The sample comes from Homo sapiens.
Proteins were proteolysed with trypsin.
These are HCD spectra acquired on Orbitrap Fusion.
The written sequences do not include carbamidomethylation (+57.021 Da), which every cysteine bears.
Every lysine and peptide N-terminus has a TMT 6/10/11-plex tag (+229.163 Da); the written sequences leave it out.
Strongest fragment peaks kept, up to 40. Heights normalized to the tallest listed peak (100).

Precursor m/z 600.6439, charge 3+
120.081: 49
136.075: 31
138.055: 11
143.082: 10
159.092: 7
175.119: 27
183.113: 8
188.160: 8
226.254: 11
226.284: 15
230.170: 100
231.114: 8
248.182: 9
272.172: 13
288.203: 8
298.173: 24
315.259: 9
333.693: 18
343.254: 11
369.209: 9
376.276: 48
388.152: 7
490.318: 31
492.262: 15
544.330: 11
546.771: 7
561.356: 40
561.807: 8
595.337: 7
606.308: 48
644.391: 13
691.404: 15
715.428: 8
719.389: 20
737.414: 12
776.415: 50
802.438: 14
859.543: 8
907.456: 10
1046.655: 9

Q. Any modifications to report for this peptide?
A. Yes, the peptide carries oxidation on M9.

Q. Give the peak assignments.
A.
376.276 → y(1) +K
490.318 → y(2) +N
561.356 → y(3) +A
492.262 → b(2) +FD
606.308 → b(3) +N
719.389 → b(4) +I
776.415 → b(5) +G
907.456 → b(6) +M
544.330 → y(3)-NH3
644.391 → y(4)-CH4SO
715.428 → y(5)-CH4SO
120.081 → immonium F
230.170 → whole tag

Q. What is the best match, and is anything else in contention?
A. FDNIGMNAM[+15.9949]ANK - high